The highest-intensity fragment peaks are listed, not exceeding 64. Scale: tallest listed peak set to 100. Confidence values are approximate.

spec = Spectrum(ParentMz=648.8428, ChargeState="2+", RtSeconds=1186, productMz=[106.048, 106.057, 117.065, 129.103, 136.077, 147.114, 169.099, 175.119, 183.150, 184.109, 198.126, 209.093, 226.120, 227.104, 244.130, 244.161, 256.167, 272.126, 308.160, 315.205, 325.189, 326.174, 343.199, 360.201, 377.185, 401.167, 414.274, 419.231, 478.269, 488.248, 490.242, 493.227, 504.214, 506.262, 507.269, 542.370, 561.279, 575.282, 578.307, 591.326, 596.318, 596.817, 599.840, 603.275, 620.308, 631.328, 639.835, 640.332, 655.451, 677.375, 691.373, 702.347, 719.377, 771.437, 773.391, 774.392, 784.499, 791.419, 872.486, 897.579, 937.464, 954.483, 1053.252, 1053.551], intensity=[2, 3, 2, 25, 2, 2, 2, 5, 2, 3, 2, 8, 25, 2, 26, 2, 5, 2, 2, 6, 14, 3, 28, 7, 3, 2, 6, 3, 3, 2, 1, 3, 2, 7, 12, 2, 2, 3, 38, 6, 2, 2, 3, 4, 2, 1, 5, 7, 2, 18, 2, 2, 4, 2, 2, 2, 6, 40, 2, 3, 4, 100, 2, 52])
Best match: DKVYNVAFGQR [0.99]
Mods: none; Calculated mass: 1295.6622 Da; Precursor error: +6.8 ppm; Bond coverage: 9 of 10; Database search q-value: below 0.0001; Source protein: NAD-dependent epimerase/dehydratase family protein (DVU_0319, Q72F95); Position in protein: 257-267; Organism: Nitratidesulfovibrio vulgaris
Identified fragments: y1+ +R 175.119, y3+ +GQ 360.201, y4+ +F 507.269, y5+ +A 578.307, y6+ +V 677.375, y7+ +N 791.419, y8+ +Y 954.483, y9+ +V 1053.551, y10++ +K 591.326, b2+ +DK 244.130, b3+ +V 343.199, b4+ +Y 506.262, b5+ +N 620.308, b6+ +V 719.377, y4-NH3+ 490.242, y5-NH3+ 561.279, y7-NH3+ 774.392, b2-H2O+ 226.120, b2-NH3+ 227.104, b3-H2O+ 325.189, b3-NH3+ 326.174, b4-H2O+ 488.248, b5-NH3+ 603.275, b6-NH3+ 702.347, b7-NH3+ 773.391, a3+ 315.205, a4+ 478.269, precursor-H2O++ 639.835, precursor-NH3++ 640.332, internal VYN 377.185, Imm-Y 136.077

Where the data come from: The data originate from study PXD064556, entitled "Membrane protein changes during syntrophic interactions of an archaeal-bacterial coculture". The study's record names Nitratidesulfovibrio vulgaris str. Hildenborough and Methanococcus maripaludis S2. Sample details: material: whole cells; medium: CCMA medium, anaerobic, 37 °C; time: stationary phase. The proteins were cleaved with trypsin. These are HCD spectra acquired on Orbitrap Exploris 480.